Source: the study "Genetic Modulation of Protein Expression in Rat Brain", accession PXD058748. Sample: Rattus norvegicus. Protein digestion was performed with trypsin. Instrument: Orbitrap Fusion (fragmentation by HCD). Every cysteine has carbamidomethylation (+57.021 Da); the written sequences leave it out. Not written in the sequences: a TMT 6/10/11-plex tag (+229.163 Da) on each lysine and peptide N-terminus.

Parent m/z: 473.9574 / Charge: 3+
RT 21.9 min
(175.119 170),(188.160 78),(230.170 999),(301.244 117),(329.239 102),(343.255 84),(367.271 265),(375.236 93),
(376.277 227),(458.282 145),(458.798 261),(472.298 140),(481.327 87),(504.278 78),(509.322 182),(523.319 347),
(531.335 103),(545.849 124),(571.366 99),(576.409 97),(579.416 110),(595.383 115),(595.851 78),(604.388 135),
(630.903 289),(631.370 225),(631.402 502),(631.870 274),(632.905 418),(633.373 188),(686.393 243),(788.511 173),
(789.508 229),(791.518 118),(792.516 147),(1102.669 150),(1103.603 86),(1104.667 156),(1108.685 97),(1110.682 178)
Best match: SKLEELSR
Confidence: 90%
PTMs: only the fixed ones
Calculated mass: 1418.8499 Da
Matched intensity: 25%
Precursor neutral mass: 1418.850 Da
Identified fragments:
y(1) 175.119
tag ion 230.170
y(3) 375.236
b(4)²⁺ 458.798
y(4) 504.278
b(5)²⁺ 523.319